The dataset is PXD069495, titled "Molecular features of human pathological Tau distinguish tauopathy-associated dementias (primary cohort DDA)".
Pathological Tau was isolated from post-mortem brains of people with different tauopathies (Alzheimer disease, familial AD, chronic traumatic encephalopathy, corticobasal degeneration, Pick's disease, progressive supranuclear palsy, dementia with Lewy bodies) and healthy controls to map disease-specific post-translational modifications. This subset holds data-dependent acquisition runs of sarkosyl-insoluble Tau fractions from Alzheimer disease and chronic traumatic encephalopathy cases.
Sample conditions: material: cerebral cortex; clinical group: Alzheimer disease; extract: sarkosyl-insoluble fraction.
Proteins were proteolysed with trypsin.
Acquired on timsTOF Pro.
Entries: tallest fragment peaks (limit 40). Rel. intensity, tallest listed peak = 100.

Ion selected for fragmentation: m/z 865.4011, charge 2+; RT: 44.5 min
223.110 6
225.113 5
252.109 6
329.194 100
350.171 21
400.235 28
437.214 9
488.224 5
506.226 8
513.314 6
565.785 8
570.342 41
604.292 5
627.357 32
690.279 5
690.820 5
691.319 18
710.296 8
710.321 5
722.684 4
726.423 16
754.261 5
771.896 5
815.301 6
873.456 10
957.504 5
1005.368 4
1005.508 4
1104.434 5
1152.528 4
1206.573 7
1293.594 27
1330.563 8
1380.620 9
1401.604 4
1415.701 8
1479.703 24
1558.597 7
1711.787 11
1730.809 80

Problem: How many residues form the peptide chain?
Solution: 17 residues.

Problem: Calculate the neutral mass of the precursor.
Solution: Take the m/z, subtract 1.00728, multiply what remains by 2, and you get 1728.788 Da.

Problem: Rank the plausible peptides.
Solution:
* SYVSSGEM(+15.99)M(+15.99)VGGLAPGR | 0.99

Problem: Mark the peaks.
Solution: 223.110 is a(2), 329.194 is y(3), 350.171 is b(3), 400.235 is y(4), 506.226 is b(5)-H2O, 513.314 is y(5), 570.342 is y(6), 627.357 is y(7), 690.820 is y(14)++, 710.296 is b(7), 726.423 is y(8), 873.456 is y(9), 1206.573 is y(12), 1293.594 is y(13), 1330.563 is b(13), 1380.620 is y(14), 1401.604 is b(14), 1415.701 is y(15)-CH4SO, 1479.703 is y(15)

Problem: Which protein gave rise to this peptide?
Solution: Glial fibrillary acidic protein (GFAP, P14136), residues 13 to 29.

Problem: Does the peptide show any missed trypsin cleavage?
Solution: No missed cleavages.

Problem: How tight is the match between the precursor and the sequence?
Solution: Error +3.8 ppm vs. calculated m/z 865.3978.

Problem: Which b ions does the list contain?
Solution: b3, b7, b13 and b14.